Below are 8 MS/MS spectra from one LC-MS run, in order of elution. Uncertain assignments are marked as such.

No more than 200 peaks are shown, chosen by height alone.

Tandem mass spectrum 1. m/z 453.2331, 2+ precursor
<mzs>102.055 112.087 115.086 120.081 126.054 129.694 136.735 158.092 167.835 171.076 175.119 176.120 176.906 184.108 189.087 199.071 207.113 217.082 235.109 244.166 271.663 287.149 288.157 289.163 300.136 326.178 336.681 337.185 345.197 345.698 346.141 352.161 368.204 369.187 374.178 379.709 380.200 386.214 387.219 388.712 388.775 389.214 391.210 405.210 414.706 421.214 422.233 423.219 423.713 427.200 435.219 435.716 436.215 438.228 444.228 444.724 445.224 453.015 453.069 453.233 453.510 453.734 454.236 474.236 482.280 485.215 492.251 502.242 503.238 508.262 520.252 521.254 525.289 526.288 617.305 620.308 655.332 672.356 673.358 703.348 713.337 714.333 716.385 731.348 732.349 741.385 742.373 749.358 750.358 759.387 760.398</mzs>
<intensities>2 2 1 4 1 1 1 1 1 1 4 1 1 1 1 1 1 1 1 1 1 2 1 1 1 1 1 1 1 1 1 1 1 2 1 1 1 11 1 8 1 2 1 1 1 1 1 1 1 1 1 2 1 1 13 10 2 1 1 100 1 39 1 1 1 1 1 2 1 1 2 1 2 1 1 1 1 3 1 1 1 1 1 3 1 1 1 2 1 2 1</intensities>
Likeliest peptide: ESFRPNR (0.95)
Peaks accounted for: y1 +R = 175.119, y3 +PN = 386.214, y4++ +R = 271.663, y5++ +F = 345.197, y6++ +S = 388.712, b2 +ES = 217.082, b4 +FR = 520.252, b5 +P = 617.305, b6 +N = 731.348, y1-NH3 = 158.092, y3-H2O = 368.204, y3-NH3 = 369.187, y4-NH3 = 525.289, y5-NH3 = 672.356, y5-NH3++ = 336.681, y6-NH3 = 759.387, y6-H2O++ = 379.709, y6-NH3++ = 380.200, b2-H2O = 199.071, b3-H2O = 346.141, b4-H2O = 502.242, b6-H2O = 713.337, a1 = 102.055, a2 = 189.087, a6 = 703.348, precursor-H2O++ = 444.228, precursor-NH3++ = 444.724, precursor++ = 453.233, internal SF-CO = 207.113, internal SF = 235.109, internal SFR = 391.210, imm(R-NH3) = 112.087, imm(F) = 120.081, y1 isotope = 176.120, y5-NH3++ isotope = 337.185, y5++ isotope = 345.698, y3 isotope = 387.219, y6++ isotope = 389.214, precursor-NH3++ isotope = 445.224, precursor++ isotope = 453.734, precursor++ 2nd isotope = 454.236, b4 isotope = 521.254, y4-NH3 isotope = 526.288, y5-NH3 isotope = 673.358, b6 isotope = 732.349

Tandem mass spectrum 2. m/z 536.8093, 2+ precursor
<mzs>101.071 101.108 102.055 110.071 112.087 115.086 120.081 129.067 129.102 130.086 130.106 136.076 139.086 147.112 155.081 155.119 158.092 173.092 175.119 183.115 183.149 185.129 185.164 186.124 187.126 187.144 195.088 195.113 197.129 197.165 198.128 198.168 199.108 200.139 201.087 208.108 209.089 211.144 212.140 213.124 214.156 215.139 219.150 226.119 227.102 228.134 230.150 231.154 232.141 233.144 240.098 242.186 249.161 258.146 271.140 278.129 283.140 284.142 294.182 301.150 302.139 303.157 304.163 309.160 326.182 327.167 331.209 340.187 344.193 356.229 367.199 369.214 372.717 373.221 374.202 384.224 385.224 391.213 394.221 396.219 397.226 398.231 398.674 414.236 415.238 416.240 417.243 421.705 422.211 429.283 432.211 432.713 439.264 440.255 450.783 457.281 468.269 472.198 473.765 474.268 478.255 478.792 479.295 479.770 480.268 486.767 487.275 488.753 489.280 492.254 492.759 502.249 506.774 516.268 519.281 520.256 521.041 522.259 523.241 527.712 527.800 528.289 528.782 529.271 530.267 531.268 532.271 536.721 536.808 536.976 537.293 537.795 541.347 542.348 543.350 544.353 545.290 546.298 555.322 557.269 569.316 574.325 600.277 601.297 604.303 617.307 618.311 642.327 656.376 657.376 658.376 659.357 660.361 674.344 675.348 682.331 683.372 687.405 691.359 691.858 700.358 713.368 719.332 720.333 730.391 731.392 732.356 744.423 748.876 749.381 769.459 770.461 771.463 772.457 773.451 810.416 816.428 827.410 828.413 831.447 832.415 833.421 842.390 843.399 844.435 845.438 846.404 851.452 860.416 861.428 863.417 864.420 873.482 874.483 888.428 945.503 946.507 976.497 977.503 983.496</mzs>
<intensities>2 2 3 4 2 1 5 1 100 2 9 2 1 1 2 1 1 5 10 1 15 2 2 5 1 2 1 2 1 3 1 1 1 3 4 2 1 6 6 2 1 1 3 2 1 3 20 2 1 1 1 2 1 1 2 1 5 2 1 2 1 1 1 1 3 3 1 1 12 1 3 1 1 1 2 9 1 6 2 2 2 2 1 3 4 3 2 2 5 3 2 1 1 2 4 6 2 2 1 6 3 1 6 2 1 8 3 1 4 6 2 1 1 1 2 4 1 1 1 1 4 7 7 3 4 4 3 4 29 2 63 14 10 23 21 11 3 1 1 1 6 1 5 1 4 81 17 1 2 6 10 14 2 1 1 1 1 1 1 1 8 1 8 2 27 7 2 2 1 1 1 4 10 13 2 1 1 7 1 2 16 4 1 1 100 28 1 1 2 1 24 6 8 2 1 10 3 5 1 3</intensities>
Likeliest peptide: no peptide assigned
A peptide near this m/z would explain some peaks: DGKLDPVIGR (2+, m/z 535.30): y1 = 175.119, y2 = 232.141, b3 = 301.150, b4 = 414.236, y5 = 541.347, y6 = 656.376, y7 = 769.459

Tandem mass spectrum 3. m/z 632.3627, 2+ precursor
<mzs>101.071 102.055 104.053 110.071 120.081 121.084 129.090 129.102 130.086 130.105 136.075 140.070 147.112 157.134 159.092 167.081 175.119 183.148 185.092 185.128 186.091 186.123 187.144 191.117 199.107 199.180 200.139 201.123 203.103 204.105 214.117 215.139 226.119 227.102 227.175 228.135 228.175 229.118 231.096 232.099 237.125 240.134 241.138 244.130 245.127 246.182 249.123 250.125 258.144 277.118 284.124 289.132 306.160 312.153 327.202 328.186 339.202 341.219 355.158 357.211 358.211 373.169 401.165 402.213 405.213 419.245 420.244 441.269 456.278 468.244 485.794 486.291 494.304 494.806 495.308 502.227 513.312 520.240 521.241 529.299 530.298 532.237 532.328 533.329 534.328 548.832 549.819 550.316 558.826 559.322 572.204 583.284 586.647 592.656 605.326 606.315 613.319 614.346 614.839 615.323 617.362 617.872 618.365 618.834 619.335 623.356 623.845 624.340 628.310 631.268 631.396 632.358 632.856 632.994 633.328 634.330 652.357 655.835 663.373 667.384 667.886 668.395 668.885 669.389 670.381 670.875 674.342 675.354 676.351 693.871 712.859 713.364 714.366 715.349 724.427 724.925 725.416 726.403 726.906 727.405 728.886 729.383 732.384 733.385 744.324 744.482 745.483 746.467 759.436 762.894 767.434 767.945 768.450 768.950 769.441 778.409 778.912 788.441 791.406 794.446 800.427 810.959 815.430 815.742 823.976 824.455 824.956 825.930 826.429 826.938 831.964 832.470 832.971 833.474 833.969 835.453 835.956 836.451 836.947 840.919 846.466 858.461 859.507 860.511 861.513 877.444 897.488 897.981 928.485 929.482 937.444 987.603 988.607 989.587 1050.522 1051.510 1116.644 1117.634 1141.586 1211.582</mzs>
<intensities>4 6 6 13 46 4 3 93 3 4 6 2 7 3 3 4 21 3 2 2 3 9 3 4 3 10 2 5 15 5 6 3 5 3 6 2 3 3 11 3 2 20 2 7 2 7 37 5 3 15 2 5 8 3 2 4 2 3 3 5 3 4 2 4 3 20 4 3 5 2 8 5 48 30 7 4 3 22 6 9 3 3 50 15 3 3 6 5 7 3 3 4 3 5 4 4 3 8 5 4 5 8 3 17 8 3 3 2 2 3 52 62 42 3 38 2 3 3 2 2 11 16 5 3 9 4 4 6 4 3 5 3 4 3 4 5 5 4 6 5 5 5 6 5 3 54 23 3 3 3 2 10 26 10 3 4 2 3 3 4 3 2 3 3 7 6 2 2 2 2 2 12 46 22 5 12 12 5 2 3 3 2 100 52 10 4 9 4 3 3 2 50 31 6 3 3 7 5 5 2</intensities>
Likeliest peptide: FEKDLVIIMR (0.99)
Peaks accounted for: y1 +R = 175.119, y2 +M = 306.160, y3 +I = 419.245, y4 +I = 532.328, y6 +LV = 744.482, y7 +D = 859.507, y8 +K = 987.603, y8++ = 494.304, y9 +E = 1116.644, y9++ = 558.826, b2 +FE = 277.118, b3 +K = 405.213, b4 +D = 520.240, y2-NH3 = 289.132, y3-NH3 = 402.213, y8-NH3++ = 485.794, y9-H2O++ = 549.819, b4-H2O = 502.227, a2 = 249.123, precursor-H2O++ = 623.356, precursor-NH3++ = 623.845, precursor++ = 632.358, internal II-CO = 199.180, internal DL-CO = 201.123, internal II = 227.175, internal DL = 229.118, internal EK-H2O = 240.134, internal KD = 244.130, internal EK = 258.144, internal DLV = 328.186, internal KDL = 357.211, internal EKD = 373.169, internal DLVI = 441.269, internal KDLV = 456.278, imm(E) = 102.055, imm(M) = 104.053, imm(F) = 120.081, imm(F) isotope = 121.084, internal EK-H2O isotope = 241.138, a2 isotope = 250.125, internal KDL isotope = 358.211, y3 isotope = 420.244, y8++ isotope = 494.806, y8++ 2nd isotope = 495.308, b4 isotope = 521.241, y4 isotope = 533.329, y4 2nd isotope = 534.328, y9-H2O++ isotope = 550.316, y9++ isotope = 559.322, precursor++ isotope = 632.856, y6 isotope = 745.483, y7 isotope = 860.511, y7 2nd isotope = 861.513, y8 isotope = 988.607

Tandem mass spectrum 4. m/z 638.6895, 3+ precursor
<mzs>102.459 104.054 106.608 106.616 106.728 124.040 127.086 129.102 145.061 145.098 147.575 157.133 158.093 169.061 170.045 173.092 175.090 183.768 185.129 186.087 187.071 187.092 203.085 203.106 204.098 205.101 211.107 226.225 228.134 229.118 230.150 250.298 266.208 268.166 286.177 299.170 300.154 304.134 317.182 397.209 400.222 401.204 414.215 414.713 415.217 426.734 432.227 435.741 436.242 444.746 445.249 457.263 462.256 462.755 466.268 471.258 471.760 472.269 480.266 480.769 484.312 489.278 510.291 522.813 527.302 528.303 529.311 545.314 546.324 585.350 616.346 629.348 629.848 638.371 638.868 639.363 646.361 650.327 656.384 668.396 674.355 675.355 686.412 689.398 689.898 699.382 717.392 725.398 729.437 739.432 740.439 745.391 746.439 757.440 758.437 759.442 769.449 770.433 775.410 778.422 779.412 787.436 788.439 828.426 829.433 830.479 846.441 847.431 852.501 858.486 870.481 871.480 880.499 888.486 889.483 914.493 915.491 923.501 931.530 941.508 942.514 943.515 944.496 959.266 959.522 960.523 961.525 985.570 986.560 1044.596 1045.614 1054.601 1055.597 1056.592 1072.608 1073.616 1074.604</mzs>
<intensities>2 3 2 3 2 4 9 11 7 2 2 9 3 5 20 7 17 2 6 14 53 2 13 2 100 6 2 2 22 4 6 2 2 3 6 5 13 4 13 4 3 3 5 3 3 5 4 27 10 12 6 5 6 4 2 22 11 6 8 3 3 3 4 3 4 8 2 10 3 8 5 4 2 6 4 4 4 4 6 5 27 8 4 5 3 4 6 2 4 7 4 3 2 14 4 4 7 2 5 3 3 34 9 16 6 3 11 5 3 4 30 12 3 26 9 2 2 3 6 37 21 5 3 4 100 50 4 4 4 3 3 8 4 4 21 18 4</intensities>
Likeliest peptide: none found
A peptide near this m/z would explain some peaks: AMTKLEITAINA (2+, m/z 638.35): b2 = 203.085, y2 = 204.098, b3 = 304.134, y3 = 317.182, b4 = 432.227, b5 = 545.314, b6 = 674.355, b7 = 787.436, b8 = 888.486, b9 = 959.522, b10 = 1072.608, y10 = 1073.616

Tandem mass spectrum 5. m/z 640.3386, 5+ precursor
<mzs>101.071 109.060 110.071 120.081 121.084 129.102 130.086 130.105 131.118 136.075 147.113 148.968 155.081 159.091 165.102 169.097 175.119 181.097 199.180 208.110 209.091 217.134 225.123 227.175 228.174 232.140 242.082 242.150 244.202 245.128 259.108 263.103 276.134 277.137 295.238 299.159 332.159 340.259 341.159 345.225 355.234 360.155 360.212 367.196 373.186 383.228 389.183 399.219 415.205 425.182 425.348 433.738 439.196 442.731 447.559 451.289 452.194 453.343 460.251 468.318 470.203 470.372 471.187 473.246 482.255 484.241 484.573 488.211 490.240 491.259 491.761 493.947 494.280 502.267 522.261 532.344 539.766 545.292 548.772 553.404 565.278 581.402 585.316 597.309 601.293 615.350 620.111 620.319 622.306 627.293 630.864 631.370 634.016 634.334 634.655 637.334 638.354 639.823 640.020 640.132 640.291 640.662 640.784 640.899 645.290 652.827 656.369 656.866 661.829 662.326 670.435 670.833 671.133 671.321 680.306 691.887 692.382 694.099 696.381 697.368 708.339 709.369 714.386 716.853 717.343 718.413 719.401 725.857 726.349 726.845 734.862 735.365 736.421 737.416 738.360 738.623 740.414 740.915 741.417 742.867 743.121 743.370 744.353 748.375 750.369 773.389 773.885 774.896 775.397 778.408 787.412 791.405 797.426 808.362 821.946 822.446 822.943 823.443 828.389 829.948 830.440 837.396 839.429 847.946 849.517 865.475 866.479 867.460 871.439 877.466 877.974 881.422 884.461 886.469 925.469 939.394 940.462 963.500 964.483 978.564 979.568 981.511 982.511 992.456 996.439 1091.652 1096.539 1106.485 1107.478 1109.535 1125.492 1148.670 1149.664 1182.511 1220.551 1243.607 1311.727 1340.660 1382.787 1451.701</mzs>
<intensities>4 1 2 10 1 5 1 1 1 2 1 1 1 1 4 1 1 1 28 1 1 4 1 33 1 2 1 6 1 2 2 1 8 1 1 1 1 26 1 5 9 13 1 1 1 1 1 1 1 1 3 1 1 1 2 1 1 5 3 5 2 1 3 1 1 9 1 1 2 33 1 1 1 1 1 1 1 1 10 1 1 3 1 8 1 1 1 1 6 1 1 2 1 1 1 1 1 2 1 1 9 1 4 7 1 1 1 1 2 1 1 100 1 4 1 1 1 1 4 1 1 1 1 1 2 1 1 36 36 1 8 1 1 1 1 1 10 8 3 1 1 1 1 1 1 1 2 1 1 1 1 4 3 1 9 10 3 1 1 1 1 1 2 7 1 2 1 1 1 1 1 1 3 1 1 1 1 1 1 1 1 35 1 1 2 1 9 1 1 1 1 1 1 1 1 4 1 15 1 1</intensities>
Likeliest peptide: no reliable match
A peptide near this m/z would explain some peaks: LILIQPFDPSTVHDIGR (3+, m/z 641.02): y1 = 175.119, b2 = 227.175, y2 = 232.140, b3 = 340.259, y3 = 345.225, b4 = 453.343, y4 = 460.251, b5 = 581.402, y5 = 597.309, y6 = 696.381, y7 = 797.426, y8 = 884.461, y9 = 981.511, y10 = 1096.539, y11 = 1243.607, y12 = 1340.660

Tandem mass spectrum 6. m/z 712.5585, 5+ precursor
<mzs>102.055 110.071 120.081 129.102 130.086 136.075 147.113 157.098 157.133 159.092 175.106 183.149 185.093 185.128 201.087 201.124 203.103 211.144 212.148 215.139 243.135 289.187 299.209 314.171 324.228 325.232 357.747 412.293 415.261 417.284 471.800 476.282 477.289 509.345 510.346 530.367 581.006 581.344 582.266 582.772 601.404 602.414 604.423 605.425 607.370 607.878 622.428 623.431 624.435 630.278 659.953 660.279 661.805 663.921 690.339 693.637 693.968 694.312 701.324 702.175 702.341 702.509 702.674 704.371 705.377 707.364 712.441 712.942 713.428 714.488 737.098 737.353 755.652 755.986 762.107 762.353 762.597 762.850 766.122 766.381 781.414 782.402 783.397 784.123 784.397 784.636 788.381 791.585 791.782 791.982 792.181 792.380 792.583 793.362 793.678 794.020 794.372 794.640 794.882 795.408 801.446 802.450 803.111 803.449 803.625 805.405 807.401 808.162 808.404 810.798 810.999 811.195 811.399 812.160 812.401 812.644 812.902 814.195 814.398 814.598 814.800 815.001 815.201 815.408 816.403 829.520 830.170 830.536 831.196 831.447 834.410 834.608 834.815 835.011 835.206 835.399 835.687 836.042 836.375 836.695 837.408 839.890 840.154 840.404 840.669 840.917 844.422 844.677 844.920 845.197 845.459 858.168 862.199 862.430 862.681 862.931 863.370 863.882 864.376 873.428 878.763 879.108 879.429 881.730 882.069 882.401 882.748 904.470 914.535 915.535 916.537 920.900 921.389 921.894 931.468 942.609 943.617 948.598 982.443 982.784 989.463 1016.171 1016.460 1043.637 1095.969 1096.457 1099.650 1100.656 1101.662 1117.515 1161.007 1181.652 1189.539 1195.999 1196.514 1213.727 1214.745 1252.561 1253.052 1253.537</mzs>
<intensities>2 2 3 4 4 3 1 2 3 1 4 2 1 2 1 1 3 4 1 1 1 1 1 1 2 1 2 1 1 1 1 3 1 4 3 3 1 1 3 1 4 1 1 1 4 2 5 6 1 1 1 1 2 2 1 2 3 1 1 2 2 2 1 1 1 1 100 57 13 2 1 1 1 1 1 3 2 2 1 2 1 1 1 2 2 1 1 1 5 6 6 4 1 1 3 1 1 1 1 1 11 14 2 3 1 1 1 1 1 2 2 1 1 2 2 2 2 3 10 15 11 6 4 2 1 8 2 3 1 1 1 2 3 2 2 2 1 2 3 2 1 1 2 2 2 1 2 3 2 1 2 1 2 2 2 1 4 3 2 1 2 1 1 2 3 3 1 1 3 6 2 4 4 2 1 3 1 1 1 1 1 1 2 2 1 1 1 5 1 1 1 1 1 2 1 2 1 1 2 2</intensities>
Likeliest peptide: unassigned

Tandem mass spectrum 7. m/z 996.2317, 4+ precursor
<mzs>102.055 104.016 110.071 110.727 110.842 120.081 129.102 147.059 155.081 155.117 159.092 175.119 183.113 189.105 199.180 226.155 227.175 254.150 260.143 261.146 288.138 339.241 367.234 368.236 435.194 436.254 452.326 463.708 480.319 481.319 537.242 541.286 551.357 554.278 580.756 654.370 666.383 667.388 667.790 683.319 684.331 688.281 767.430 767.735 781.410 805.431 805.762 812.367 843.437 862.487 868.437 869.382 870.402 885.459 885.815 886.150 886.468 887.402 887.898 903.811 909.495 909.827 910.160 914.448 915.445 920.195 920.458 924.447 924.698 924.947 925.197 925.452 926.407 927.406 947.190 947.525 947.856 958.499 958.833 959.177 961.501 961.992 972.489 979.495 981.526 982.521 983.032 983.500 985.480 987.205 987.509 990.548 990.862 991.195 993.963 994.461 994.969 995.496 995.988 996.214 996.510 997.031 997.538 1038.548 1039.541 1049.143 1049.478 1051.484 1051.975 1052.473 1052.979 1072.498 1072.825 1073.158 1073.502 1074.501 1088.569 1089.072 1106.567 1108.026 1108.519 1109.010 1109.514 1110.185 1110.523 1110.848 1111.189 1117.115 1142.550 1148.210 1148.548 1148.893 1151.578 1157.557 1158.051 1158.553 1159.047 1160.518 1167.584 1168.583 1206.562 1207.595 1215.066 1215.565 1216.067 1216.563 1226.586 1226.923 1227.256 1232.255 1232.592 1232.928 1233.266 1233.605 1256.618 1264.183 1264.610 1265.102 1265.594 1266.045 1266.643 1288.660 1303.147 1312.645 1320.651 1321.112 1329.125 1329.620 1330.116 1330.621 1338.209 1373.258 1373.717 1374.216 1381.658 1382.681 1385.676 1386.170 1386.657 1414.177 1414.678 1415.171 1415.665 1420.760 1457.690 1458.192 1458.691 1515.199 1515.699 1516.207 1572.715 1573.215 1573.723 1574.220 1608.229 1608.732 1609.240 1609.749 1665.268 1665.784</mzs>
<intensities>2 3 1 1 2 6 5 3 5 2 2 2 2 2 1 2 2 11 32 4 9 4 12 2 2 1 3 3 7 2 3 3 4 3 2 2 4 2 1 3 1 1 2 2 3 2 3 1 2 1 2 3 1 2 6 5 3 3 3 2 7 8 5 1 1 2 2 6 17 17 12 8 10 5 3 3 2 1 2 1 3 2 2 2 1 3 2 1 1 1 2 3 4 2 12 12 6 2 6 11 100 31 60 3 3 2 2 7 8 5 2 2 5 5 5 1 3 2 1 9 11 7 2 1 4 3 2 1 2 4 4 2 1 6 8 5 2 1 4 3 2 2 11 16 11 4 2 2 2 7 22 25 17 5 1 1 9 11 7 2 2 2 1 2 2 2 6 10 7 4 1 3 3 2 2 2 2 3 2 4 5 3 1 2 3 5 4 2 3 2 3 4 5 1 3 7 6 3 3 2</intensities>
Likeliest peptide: no confident match

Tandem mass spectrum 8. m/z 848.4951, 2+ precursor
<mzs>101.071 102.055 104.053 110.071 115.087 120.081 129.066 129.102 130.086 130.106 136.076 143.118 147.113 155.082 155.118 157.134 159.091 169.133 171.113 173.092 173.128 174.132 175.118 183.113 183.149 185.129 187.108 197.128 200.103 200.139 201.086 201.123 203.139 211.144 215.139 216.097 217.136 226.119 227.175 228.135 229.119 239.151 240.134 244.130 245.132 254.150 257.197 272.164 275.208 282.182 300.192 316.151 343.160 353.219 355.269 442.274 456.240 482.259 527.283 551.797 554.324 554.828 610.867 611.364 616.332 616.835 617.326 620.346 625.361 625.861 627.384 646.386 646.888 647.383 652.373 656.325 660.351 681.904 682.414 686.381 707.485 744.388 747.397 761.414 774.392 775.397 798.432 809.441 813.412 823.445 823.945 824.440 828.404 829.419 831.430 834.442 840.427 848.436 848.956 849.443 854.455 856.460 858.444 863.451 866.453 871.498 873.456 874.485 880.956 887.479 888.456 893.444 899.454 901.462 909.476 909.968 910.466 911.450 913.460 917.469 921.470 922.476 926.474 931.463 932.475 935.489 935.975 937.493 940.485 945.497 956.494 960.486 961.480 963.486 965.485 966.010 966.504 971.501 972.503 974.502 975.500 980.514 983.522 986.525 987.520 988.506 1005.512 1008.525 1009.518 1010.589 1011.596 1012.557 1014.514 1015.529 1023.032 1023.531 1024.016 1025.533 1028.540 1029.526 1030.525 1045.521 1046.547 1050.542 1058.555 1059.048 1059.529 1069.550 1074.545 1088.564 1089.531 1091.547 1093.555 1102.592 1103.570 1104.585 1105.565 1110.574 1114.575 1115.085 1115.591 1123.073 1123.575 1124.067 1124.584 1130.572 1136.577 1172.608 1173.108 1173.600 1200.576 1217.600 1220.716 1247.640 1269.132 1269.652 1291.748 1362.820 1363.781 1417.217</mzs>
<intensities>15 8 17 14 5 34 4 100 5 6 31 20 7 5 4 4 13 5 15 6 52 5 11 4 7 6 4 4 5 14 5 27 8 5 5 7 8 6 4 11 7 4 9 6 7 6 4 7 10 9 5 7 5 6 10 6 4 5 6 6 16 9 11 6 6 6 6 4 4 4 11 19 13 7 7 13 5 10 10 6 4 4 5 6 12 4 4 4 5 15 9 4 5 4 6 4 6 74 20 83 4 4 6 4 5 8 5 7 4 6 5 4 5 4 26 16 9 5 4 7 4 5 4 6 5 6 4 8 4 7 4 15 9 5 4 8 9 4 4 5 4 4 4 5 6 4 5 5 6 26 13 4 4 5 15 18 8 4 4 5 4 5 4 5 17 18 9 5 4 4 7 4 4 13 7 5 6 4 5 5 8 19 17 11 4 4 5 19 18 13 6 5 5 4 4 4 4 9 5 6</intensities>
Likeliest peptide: KLLPGSTLAEPLAAMLA (0.85); something unlisted (0.15)
Peaks accounted for: y2 +LA = 203.139, b3 +KLL = 355.269, b10 = 1010.589, b11++ +P = 554.324, b12 +L = 1220.716, b12++ = 610.867, b13++ +A = 646.386, b14++ +A = 681.904, y2-H2O = 185.129, imm(E) = 102.055, imm(M) = 104.053, b11++ isotope = 554.828, b12++ isotope = 611.364, b13++ isotope = 646.888, b10 isotope = 1011.596
Likely co-fragmented peptide: SIVEANIGDVGRFAEVLNSMPAVR (3+, m/z 848.78): y1 = 175.118, b2 = 201.123, b3 = 300.192, y6 = 660.351, y7 = 774.392, y8 = 887.479, y10 = 1115.591

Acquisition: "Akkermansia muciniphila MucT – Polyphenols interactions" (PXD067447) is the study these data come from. The specimen is from Akkermansia muciniphila ATCC BAA-835. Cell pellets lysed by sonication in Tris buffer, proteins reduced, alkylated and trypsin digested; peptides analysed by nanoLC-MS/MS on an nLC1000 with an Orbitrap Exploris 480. Recorded for this sample: strain: MucT (ATCC BAA-835); material: cells; medium: basal medium; treatment: vehicle control; time: 21 h. Digestion was done with trypsin. Mass spectrometer: Orbitrap Exploris 480. Fragmentation method: HCD.